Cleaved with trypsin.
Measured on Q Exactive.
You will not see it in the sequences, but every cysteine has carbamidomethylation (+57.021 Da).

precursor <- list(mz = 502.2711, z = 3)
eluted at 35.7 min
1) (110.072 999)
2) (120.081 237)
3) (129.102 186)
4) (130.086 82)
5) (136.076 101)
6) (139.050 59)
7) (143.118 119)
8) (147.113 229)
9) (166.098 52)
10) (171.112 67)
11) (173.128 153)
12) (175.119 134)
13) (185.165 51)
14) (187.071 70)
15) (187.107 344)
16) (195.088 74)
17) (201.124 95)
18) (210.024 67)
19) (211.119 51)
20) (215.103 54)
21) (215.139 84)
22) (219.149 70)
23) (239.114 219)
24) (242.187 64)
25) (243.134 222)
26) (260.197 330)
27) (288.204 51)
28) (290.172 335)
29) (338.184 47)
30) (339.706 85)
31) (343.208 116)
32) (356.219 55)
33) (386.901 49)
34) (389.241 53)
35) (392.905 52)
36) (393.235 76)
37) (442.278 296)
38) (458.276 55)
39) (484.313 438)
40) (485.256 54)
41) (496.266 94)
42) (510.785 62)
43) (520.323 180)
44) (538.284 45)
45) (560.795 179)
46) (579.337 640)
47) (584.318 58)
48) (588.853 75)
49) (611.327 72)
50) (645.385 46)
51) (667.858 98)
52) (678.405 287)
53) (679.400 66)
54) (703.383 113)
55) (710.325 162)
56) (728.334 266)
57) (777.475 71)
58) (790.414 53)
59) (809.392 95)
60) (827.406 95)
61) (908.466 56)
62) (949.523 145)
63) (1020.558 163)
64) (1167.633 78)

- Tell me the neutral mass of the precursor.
  M = (m/z − 1.00728) × 3 = 1503.791 Da.

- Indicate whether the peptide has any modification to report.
  No, nothing to report.

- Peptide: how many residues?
  A total of 14 residues.

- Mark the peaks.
  187.107 → y2 +PA
343.208 → y3 +R
442.278 → y4 +V
579.337 → y5 +H
290.172 → y5++
678.405 → y6 +V
339.706 → y6++
777.475 → y7 +V
389.241 → y7++
949.523 → y9 +GD
1020.558 → y10 +A
510.785 → y10++
1167.633 → y11 +F
584.318 → y11++
239.114 → b2 +HT
338.184 → b3 +V
485.256 → b4 +F
243.134 → b4++
728.334 → b7 +AGD
827.406 → b8 +V
538.284 → b5-H2O
710.325 → b7-H2O
809.392 → b8-H2O
908.466 → b9-H2O
211.119 → a2
496.266 → precursor-H2O+++
173.128 → int(TV-CO)
201.124 → int(TV)
215.103 → int(DV)
393.235 → int(HVR)
110.072 → immonium H
120.081 → immonium F

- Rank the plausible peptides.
  HTVFAGDVVHVRPA
How sure: confident
Next best: none found

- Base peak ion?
  For m/z 110.072, the assignment is immonium H: the immonium ion of histidine.